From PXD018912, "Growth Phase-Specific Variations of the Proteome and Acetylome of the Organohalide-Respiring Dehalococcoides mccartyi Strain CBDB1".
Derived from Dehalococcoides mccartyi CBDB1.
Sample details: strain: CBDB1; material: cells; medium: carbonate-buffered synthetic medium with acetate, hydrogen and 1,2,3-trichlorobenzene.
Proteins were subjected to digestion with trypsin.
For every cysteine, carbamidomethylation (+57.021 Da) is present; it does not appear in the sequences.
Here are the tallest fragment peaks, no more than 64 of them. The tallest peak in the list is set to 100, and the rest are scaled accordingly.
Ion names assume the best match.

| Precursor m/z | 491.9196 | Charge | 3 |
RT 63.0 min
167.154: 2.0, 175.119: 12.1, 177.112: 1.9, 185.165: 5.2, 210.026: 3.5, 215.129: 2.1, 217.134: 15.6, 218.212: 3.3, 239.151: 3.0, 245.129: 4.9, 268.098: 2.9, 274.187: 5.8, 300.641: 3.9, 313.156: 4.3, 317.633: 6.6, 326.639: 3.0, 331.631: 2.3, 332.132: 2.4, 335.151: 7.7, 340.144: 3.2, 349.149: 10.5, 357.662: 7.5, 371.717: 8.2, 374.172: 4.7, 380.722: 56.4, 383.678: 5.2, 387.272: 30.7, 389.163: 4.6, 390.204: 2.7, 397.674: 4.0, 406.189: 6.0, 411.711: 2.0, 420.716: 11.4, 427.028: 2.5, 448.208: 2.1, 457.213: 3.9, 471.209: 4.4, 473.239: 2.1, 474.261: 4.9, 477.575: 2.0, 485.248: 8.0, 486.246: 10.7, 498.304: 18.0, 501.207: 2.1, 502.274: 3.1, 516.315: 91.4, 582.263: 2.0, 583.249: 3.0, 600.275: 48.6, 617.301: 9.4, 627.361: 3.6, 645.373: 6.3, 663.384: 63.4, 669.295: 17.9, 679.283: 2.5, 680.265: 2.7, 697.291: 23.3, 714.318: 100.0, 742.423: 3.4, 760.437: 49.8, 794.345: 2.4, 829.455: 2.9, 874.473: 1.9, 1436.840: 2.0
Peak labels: 175.119 -> y1, 217.134 -> PF-CO internal, 239.151 -> b2-NH3, 245.129 -> PF internal, 274.187 -> y2, 300.641 -> b5^2+, 349.149 -> b6-NH3^2+, 357.662 -> b6^2+, 371.717 -> y6-H2O^2+, 374.172 -> PFE internal, 380.722 -> y6^2+, 387.272 -> y3, 390.204 -> FEL internal, 397.674 -> b7-NH3^2+, 406.189 -> b7^2+, 471.209 -> b8-NH3^2+, 485.248 -> b4, 486.246 -> parent-NH3^3+, 498.304 -> y4-H2O, 501.207 -> RDND internal, 516.315 -> y4, 582.263 -> b5-H2O, 583.249 -> b5-NH3, 600.275 -> b5, 645.373 -> y5-H2O, 663.384 -> y5, 697.291 -> b6-NH3, 714.318 -> b6, 742.423 -> y6-H2O, 760.437 -> y6, 794.345 -> b7-NH3, 874.473 -> y7
First choice: VRDNDNPFELVR
Match confidence: 99%
Not ruled out: n/a
Modifications: none
Elemental formula: C63H100N20O21
Theoretical neutral mass: 1472.7372 Da
Precursor error: -0.1 ppm
Matched intensity: 82%
Bonds covered: 8 of 11
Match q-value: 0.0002
Protein: Ni/Fe hydrogenase large subunit (hupL, A0A916KLL3)
Protein positions: 486-497
Residues the ladder does not order: V1-N4